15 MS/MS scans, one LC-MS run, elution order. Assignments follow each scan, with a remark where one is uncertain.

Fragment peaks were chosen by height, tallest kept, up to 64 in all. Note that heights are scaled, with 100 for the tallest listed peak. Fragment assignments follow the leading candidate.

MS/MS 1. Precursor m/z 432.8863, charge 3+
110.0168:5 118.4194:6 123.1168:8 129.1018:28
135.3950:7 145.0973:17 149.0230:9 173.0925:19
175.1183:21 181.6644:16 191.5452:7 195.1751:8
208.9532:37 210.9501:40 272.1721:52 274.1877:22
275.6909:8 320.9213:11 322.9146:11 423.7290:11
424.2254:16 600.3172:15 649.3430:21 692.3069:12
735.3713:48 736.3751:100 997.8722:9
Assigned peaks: none made
Peptide call: no peptide assigned
Measured neutral mass: 1295.637 Da

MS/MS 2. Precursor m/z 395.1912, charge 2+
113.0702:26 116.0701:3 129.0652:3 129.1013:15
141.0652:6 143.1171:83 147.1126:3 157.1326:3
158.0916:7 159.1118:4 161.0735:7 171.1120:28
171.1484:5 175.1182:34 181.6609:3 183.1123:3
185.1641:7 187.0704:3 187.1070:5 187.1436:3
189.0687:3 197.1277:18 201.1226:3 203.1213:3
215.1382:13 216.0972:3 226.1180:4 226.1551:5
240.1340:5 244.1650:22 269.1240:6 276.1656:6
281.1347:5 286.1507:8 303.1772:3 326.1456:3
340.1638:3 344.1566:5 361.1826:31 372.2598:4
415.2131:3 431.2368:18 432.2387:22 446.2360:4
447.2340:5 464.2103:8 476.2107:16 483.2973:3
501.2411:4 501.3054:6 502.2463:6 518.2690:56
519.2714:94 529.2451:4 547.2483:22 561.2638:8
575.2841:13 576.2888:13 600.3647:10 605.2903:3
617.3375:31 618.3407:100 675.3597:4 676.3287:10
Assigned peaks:
y(1) +R	175.1182
y(3) +GE	361.1826
y(4) +D	476.2107
y(5) +A	547.2483
y(1)-17	158.0916
y(2)-18	286.1507
y(3)-17	344.1566
y(5)-18	529.2451
a(2)	215.1382
Peptide call: ELADGER
ID confidence: 0.75
Other candidates: none in contention
Measured neutral mass: 788.368 Da

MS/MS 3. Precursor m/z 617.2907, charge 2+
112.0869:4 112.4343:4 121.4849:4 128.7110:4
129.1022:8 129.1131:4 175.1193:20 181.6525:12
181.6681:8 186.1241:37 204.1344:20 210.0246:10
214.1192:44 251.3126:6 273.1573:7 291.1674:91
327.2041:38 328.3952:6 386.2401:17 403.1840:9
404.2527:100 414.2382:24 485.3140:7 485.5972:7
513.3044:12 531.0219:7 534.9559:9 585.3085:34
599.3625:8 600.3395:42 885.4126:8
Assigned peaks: none made
Peptide call: no reliable match
Measured neutral mass: 1232.567 Da

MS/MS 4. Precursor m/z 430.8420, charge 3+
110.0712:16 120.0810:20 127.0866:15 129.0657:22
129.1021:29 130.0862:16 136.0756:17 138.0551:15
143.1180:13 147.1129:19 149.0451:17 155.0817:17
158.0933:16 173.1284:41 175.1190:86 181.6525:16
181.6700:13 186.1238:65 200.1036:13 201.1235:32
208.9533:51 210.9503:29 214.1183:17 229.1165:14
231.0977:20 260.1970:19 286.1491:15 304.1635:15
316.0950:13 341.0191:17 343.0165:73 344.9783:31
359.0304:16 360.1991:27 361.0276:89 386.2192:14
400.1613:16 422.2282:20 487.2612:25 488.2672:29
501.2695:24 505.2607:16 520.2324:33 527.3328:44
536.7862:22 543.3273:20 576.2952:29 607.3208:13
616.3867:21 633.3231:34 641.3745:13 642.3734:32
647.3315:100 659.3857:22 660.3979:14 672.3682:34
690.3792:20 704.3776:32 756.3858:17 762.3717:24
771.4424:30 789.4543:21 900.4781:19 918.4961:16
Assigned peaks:
y(1) +R	175.1190
y(3) +GQ	360.1991
y(4) +C[Carbamidomethyl]	520.2324
b(3) +DFH	400.1613
y(1)-17	158.0933
y(2)-17	286.1491
immonium H	110.0712
immonium F	120.0810
Peptide call: DFHC[Carbamidomethyl]PNC[Carbamidomethyl]GQR
ID confidence: 0.60
Other candidates: none in contention
Measured neutral mass: 1289.504 Da

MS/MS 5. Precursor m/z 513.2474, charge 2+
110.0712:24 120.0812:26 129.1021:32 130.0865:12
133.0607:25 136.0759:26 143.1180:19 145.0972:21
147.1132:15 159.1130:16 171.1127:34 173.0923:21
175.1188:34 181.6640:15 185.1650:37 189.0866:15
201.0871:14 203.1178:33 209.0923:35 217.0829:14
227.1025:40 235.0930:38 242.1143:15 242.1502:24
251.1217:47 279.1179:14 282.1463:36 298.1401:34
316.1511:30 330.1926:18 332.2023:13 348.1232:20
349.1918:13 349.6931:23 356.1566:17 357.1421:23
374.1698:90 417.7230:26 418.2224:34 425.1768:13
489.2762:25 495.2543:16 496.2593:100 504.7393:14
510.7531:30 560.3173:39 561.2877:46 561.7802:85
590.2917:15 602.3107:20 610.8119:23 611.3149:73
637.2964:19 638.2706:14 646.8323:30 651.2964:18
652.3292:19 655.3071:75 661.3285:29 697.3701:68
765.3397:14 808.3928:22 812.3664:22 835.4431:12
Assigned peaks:
y(1) +N	133.0607
y(4) +PGS	374.1698
y(7) +PPS	655.3071
b(2) +VA	171.1127
b(3) +A	242.1502
b(7)	652.3292
y(4)-18	356.1566
y(4)-17	357.1421
y(7)-18	637.2964
a(2)	143.1180
precursor-17(2+)	504.7393
SPG internal	242.1143
PPS internal	282.1463
AEP internal	298.1401
Peptide call: VAAEPPSPGSN
ID confidence: 0.65
Other candidates: none in contention
Measured neutral mass: 1024.480 Da

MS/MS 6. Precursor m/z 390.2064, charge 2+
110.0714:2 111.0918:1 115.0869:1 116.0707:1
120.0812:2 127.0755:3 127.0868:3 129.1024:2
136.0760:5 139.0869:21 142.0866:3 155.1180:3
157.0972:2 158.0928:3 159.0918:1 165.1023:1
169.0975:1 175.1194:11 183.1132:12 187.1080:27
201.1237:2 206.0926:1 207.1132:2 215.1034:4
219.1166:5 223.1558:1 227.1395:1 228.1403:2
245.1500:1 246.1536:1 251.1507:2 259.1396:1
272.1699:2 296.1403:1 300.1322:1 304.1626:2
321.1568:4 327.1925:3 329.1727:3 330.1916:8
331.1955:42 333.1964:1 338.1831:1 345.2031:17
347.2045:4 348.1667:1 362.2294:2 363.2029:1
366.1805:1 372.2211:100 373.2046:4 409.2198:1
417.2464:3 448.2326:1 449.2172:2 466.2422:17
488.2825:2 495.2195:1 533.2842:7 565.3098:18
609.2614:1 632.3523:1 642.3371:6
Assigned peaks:
y(1) +R	175.1194
y(2) +Y	338.1831
y(3) +A	409.2198
y(4) +G	466.2422
y(5) +V	565.3098
b(2) +DV	215.1034
y(1)-17	158.0928
y(2)-17	321.1568
y(4)-18	448.2326
y(4)-17	449.2172
a(2)	187.1080
immonium Y	136.0760
Peptide call: DVVGAYR
ID confidence: 0.85
Other candidates: none in contention
Theoretical neutral mass: 778.3974 Da; Share of listed intensity explained: 24%; Cleavages seen: 5 of 6; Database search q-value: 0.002; Source protein: Leucine--tRNA ligase (leuS, P9WFV1); Measured neutral mass: 778.398 Da
Probable second peptide in the scan: HLDENAALER/3 at m/z 389.86, with b(2) 251.1507, y(2) 304.1626, b(3) 366.1805, y(3) 417.2464, y(4) 488.2825, b(4) 495.2195, b(5) 609.2614

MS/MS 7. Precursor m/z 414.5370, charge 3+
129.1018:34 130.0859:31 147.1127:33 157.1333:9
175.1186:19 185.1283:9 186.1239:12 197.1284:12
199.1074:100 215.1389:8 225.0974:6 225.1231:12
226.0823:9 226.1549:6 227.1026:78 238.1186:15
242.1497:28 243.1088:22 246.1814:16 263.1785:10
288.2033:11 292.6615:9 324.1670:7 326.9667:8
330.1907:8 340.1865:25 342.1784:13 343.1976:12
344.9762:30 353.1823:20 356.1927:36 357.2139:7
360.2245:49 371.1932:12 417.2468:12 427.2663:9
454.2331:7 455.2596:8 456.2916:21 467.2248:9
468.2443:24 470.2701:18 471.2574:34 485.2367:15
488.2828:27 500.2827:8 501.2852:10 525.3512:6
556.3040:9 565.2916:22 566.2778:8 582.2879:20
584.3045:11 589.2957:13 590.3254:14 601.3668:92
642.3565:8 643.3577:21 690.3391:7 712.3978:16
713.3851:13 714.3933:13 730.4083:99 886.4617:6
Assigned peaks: none made
Peptide call: unknown
Measured neutral mass: 1240.589 Da

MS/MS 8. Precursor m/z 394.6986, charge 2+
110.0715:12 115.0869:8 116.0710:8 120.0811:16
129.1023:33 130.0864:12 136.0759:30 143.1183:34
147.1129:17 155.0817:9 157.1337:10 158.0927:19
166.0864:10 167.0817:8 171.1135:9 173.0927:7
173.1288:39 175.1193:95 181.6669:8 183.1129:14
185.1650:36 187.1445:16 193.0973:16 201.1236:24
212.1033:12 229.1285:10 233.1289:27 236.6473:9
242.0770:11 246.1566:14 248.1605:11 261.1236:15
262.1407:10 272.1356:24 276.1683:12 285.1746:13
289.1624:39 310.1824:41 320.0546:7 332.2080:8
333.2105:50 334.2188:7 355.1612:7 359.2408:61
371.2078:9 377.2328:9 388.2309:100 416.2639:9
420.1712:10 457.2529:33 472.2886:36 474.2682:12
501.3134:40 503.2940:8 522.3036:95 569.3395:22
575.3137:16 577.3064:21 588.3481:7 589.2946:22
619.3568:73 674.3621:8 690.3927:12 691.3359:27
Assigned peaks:
y(1) +R	175.1193
y(2) +A	246.1566
y(7)	691.3359
y(1)-17	158.0927
y(2)-17	229.1285
Peptide call: PDASTAAR
ID confidence: 0.45
Other candidates: none in contention
Measured neutral mass: 787.383 Da

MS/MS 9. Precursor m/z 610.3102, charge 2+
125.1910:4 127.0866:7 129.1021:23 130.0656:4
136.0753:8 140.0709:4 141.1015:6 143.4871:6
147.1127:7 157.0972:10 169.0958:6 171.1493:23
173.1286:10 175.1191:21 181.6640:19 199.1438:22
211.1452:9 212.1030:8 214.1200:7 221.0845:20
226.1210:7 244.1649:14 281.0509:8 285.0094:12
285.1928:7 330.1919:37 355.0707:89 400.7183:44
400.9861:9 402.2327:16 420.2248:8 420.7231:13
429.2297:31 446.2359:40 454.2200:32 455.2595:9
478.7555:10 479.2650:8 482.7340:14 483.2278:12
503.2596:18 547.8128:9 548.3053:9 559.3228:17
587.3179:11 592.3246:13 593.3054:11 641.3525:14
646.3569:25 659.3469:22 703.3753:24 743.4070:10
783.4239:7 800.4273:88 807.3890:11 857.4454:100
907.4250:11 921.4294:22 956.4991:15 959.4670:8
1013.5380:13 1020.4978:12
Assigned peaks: none made
Peptide call: unidentified
Measured neutral mass: 1218.606 Da

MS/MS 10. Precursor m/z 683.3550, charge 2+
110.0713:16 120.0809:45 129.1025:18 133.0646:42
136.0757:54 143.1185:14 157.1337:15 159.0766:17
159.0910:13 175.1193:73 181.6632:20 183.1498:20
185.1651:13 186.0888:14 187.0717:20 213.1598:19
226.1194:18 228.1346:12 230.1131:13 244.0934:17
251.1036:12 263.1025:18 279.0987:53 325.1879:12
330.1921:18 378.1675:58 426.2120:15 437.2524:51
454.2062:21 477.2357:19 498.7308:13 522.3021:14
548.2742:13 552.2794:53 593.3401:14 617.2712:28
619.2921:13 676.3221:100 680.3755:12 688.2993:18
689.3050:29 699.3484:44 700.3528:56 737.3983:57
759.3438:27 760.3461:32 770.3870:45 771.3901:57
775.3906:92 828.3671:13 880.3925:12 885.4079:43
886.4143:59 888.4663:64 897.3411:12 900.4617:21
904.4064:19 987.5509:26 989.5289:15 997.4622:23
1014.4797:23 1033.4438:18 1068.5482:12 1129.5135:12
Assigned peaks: none made
Peptide call: none found
Measured neutral mass: 1364.695 Da
Seems to contain ions of: SGTAHYAASGEQDAFDYVR/3 at m/z 682.30, with y(1) 175.1193, y(3) 437.2524, b(5) 454.2062, y(4) 552.2794, b(6) 617.2712, y(5) 699.3484, b(8) 759.3438, y(6) 770.3870, y(7) 885.4079

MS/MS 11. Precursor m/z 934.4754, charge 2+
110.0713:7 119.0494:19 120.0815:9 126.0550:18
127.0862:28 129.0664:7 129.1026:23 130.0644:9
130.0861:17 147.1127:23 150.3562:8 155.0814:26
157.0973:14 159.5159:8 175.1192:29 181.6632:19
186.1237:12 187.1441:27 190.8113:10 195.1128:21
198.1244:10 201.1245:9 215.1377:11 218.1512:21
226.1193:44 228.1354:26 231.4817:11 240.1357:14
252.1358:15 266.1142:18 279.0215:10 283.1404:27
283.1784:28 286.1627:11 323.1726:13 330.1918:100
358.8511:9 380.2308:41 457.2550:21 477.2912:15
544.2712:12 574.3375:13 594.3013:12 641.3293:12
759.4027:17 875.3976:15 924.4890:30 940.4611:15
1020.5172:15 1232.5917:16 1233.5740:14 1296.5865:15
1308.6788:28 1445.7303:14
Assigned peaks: none made
Peptide call: none found
Measured neutral mass: 1866.936 Da

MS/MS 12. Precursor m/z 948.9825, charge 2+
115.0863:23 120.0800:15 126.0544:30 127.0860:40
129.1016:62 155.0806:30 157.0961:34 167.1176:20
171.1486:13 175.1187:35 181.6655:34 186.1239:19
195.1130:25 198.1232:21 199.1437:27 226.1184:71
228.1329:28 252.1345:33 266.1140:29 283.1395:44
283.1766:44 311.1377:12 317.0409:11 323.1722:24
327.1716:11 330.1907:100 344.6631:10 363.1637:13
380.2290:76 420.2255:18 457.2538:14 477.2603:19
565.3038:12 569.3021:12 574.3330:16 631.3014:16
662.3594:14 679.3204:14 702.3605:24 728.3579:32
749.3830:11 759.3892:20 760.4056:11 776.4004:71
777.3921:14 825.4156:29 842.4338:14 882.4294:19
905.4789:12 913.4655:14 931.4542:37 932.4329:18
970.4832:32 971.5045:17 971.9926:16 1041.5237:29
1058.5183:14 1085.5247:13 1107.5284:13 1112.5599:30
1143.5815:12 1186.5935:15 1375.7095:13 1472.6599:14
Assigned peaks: none made
Peptide call: unknown
Measured neutral mass: 1895.950 Da

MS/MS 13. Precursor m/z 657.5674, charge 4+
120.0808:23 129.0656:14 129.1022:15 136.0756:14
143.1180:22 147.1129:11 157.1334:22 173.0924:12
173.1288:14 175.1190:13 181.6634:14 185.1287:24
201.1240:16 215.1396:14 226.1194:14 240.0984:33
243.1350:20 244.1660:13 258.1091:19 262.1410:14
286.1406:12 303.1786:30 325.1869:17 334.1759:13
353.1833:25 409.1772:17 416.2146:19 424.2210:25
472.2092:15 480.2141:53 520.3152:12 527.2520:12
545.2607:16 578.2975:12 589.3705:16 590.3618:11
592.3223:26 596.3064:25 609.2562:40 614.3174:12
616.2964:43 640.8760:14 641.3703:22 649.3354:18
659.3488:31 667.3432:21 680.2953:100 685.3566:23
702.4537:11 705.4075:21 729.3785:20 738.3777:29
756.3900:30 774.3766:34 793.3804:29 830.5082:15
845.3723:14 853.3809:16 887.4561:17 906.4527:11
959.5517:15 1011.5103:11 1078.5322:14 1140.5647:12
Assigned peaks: none made
Peptide call: no confident match
Measured neutral mass: 2626.240 Da

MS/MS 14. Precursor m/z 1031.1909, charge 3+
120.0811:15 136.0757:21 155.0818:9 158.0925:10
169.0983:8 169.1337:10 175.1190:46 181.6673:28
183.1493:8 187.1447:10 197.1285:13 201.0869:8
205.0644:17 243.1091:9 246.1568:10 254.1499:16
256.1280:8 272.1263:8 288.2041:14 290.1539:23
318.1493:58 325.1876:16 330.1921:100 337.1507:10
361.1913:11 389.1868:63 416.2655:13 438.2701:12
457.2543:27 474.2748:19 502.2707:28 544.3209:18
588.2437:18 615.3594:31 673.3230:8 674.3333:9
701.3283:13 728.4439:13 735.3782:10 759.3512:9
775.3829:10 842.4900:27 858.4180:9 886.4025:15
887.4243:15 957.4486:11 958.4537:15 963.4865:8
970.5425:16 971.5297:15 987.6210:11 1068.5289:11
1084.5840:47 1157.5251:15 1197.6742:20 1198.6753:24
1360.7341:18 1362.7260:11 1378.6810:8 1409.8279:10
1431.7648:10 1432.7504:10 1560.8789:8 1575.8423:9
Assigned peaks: none made
Peptide call: none found
Measured neutral mass: 3090.551 Da

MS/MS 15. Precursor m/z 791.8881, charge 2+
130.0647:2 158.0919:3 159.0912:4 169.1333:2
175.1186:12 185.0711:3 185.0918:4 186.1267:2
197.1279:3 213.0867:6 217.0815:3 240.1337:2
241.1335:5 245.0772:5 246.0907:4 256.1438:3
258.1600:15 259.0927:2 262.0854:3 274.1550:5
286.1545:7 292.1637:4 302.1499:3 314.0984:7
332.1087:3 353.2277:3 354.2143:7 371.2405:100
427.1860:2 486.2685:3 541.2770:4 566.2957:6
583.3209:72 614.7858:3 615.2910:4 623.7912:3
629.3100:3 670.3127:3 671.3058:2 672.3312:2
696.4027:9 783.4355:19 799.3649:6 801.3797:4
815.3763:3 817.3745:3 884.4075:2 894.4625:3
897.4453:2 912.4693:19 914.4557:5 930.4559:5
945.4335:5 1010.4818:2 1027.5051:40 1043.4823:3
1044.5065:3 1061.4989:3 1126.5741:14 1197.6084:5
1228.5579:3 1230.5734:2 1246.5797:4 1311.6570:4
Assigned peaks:
y(1) +R	175.1186
y(5)	541.2770
y(6) +E	670.3127
y(7) +F	817.3745
y(8) +L	930.4559
y(1)-17	158.0919
y(4)-17	427.1860
y(7)-18	799.3649
y(8)-18	912.4693
y(11)-17	1246.5797
y(11)-17(2+)	623.7912
Peptide call: YRAFDLFEPGPDR
ID confidence: 0.60
Other candidates: none in contention
Measured neutral mass: 1581.762 Da
Probable second peptide in the scan: WVASVEELM[Oxidation]NAVDESIPDPVR/3 at m/z 791.39, with b(2) 286.1545, y(3) 371.2405, y(4) 486.2685, y(5) 583.3209, b(6) 672.3312, y(6) 696.4027, y(7) 783.4355, b(7) 801.3797, b(8) 914.4557, y(9) 1027.5051, b(9) 1061.4989, y(10) 1126.5741, y(11) 1197.6084, y(12) 1311.6570

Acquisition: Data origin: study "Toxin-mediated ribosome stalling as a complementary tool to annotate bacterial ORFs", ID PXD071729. Biological source: Mycobacterium tuberculosis H37Rv. Protease: trypsin. Spectra were acquired on Orbitrap Eclipse.